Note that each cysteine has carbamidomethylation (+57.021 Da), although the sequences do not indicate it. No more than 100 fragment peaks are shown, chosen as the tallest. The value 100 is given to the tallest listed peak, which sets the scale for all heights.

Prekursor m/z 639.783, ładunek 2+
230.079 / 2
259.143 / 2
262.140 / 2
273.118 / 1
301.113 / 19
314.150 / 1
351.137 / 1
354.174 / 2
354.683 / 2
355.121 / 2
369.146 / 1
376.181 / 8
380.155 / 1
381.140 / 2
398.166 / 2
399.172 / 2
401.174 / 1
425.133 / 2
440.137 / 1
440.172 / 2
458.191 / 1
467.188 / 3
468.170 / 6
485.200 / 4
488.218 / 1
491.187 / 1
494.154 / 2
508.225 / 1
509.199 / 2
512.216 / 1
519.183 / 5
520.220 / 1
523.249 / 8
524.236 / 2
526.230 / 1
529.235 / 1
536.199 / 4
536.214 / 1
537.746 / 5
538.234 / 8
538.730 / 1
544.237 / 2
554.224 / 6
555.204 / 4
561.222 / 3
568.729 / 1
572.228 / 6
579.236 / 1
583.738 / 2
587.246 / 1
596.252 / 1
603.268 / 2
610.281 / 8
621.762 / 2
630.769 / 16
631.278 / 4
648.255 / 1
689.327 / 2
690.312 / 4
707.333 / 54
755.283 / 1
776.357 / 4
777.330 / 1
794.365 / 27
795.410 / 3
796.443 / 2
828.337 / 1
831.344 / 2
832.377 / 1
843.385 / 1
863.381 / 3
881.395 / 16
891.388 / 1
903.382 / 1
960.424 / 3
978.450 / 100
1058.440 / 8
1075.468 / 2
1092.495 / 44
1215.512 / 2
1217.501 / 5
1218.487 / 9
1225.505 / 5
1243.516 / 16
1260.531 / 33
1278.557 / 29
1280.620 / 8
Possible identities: {"ADNPSSPSFNDK": "high, 99%"}
Monoisotopic mass: 1277.5524 Da
Share of listed intensity explained: 67%
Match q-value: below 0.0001
Source protein: Glycoside hydrolase family 2 sugar binding (Amuc_0290, B2UMS6)
Residues: 198-209
Precursor neutral mass: 1277.551 Da
Order taken from the database: A1-D2, D11-K12
Identified fragments:
978.450	y9
707.333	y6
1092.495	y10
1278.557	p
794.365	y7
301.113	b3
881.395	y8
610.281	y5
376.181	y3
523.249	y4
538.234	y10-NH3++
572.228	b6
468.170	b5-NH3
554.224	b6-H2O
537.746	y10-H2O++
776.357	y7-H2O
555.204	b6-NH3
690.312	y6-NH3
485.200	b5
467.188	b5-H2O
863.381	y8-H2O
262.140	y2
689.327	y6-H2O
354.174	y6++
381.140	b4-NH3
544.237	a6
1075.468	y10-NH3
398.166	b4
273.118	a3
903.382	b9
380.155	b4-H2O

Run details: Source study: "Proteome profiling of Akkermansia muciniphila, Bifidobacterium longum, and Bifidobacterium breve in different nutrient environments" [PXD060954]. Sample organism: Akkermansia muciniphila ATCC BAA-835. Sample details: strain: ATCC BAA-835; treatment: monoculture; medium: BHI base medium; material: cell pellet; time: 24 h. Proteins were cut into peptides with trypsin. Data acquired on timsTOF Pro.